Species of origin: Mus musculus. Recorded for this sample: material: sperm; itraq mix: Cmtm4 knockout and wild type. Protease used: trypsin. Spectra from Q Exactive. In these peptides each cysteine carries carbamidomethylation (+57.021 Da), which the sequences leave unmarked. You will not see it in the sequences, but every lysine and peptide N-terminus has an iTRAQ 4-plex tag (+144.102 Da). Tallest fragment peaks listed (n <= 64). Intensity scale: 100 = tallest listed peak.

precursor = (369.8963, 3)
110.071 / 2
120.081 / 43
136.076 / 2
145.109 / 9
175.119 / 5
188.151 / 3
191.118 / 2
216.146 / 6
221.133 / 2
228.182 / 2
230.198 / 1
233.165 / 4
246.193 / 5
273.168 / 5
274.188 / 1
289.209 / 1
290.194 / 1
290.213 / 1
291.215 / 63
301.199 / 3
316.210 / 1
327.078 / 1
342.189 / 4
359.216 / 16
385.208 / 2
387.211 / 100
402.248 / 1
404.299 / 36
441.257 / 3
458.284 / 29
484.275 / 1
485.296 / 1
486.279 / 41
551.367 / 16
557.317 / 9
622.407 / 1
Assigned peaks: 120.08 immonium F, 145.11 cleaved tag, 188.15 a(1), 216.15 b(1), 273.17 b(2), 274.19 y(1)-NH3, 291.22 y(1), 359.22 a(3), 387.21 b(3), 404.30 y(2), 458.28 a(4), 486.28 b(4), 551.37 y(3), 557.32 b(5), 622.41 y(4)
Candidate: AGNVAFLK
Match confidence: firm, 99%
PTMs: only the fixed ones
Theoretical neutral mass: 1106.6692 Da
Cleavages seen: 7 of 7
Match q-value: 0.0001
Stretches of unproven order: none